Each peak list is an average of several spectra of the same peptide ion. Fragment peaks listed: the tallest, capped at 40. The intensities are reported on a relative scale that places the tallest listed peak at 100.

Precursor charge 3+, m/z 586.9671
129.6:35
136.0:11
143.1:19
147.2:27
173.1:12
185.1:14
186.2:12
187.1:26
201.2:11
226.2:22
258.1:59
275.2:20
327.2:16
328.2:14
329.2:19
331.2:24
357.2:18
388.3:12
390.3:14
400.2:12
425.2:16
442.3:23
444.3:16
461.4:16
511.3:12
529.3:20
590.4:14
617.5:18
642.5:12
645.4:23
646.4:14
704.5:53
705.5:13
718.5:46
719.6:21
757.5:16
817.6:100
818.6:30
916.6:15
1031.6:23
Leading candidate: PQTDSLDGQVTNDLKK
Match confidence: 99%
Formula: C73H123N21O29
Monoisotopic mass: 1757.8796 Da
Explained intensity: 46%
Cleavages seen: 12 of 15
Assigned peaks:
y(1)+ +K 147.2
y(2)+ +K 275.2
y(3)+ +L 388.3
y(5)+ +ND 617.5
y(6)+ +T 718.5
y(7)+ +V 817.6
b(2)+ +PQ 226.2
b(3)+ +T 327.2
b(4)+ +D 442.3
b(5)+ +S 529.3
b(6)+ +L 642.5
b(7)+ +D 757.5
b(4)-NH3+ 425.2
b(5)-H2O+ 511.3
y(6)+ M+1 719.6
y(7)+ M+1 818.6

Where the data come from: Sample from Zea mays. MS/MS fragmentation: HCD. Low-resolution MS/MS; allow 0.5 m/z on fragment masses.